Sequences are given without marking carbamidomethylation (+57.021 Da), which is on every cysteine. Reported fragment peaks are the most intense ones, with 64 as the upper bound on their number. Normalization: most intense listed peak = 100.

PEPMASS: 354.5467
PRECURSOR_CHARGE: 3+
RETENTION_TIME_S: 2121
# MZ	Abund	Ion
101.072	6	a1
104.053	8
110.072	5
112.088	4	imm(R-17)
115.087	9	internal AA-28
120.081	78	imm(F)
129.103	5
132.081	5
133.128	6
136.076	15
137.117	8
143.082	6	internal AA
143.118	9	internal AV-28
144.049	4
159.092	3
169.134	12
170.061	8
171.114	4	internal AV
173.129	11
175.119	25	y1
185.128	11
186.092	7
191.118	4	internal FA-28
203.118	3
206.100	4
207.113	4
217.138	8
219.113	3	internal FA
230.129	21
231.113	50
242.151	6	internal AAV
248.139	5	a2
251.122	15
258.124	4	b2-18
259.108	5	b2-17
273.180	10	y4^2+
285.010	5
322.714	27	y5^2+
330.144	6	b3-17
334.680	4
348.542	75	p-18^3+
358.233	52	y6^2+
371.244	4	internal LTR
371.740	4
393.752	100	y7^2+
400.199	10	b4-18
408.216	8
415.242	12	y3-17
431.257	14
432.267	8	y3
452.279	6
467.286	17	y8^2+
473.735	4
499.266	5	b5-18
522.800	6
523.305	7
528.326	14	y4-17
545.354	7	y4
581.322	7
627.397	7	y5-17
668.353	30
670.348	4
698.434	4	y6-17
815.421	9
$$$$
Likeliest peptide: QFAAVLTRR, 99%
Elemental formula: C47H80N16O12
Error: +3.9 ppm
Bonds covered: 7 of 8
Precursor neutral mass: 1060.618 Da
Residues the ladder does not order: T7-R8

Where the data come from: Sample from Homo sapiens. Conditions of this sample: extract: whole proteome; method: triplex SILAC (light/medium/heavy), basic reversed-phase fractionation, Q Exactive; silac mix: light DMSO, medium lenalidomide 1 uM, heavy lenalidomide 10 uM; fraction: 12. Proteins were proteolysed with trypsin. Fragmentation technique: HCD.